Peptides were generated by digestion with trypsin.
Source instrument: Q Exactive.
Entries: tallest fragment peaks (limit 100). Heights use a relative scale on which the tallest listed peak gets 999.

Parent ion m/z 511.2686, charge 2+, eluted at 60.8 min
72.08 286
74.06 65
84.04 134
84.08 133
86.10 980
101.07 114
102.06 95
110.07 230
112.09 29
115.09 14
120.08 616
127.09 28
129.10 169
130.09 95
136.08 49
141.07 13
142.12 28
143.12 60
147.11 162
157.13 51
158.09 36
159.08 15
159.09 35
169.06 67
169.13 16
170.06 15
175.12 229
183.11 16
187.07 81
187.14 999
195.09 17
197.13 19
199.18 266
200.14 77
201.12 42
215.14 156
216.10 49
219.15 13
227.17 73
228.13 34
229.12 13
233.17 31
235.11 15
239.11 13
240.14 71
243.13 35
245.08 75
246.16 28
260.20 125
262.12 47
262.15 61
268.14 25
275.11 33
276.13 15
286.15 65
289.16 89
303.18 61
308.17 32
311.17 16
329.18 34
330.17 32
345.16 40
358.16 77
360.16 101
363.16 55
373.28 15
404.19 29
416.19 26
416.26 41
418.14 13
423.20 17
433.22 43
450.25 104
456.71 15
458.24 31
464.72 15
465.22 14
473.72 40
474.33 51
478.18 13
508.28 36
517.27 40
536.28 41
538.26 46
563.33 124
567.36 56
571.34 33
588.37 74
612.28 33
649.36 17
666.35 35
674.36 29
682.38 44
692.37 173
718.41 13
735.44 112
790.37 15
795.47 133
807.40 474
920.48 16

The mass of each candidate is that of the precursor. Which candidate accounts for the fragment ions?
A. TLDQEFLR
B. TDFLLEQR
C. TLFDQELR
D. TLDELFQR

D

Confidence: very high, 99%
What each peak is:
m/z 175.12: y1
m/z 303.18: y2
m/z 450.25: y3
m/z 563.33: y4
m/z 692.37: y5
m/z 807.40: y6
m/z 920.48: y7
m/z 215.14: b2
m/z 330.17: b3
m/z 158.09: y1-NH3
m/z 286.15: y2-NH3
m/z 433.22: y3-NH3
m/z 674.36: y5-H2O
m/z 790.37: y6-NH3
m/z 197.13: b2-H2O
m/z 74.06: a1
m/z 187.14: a2
m/z 201.12: internal-LD-CO
m/z 229.12: internal-LD
m/z 243.13: internal-EL
m/z 245.08: internal-DE
m/z 276.13: internal-FQ
m/z 358.16: internal-LDE
m/z 84.04: Imm-E-H2O
m/z 86.10: Imm-L/I
m/z 101.07: Imm-Q
m/z 102.06: Imm-E
m/z 112.09: Imm-R-NH3
m/z 120.08: Imm-F
Probable co-eluting peptide: EGVFNTIIK (2+), giving y1 147.11, b2 187.07, y2 260.20, y3 373.28, y4 474.33, y5 588.37, y6 735.44